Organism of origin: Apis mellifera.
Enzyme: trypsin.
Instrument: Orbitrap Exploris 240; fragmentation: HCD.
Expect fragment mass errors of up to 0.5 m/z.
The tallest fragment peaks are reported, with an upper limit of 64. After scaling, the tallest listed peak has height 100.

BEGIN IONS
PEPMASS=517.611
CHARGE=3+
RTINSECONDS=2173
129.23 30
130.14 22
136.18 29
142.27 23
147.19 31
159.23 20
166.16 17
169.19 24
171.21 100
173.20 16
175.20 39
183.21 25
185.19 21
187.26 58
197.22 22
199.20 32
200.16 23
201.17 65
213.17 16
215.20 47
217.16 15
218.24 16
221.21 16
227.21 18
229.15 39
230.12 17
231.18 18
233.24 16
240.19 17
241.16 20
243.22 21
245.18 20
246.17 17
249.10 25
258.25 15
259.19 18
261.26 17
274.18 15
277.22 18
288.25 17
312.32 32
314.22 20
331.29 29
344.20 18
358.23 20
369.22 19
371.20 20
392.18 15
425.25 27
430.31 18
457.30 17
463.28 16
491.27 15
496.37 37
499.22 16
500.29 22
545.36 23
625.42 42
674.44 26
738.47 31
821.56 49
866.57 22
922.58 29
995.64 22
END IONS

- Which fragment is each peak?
  y1 at 175.20, y2 at 312.32, y3 at 425.25, y3^2 at 213.17, y4 at 496.37, y5 at 625.42, y6 at 738.47, y7 at 866.57, y8 at 995.64, b2 at 199.20, b3 at 314.22, a2 at 171.21

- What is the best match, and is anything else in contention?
  VVDLEEQLEAIHR
Reliability: 99%

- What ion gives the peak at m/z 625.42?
  m/z 625.42 is due to y5, that is, the last 5 residues (EAIHR), charge 1+.

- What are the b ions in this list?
  b2 and b3.

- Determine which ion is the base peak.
  The peak at m/z 171.21 is a2: the first 2 residues (VV), charge 1+, minus CO.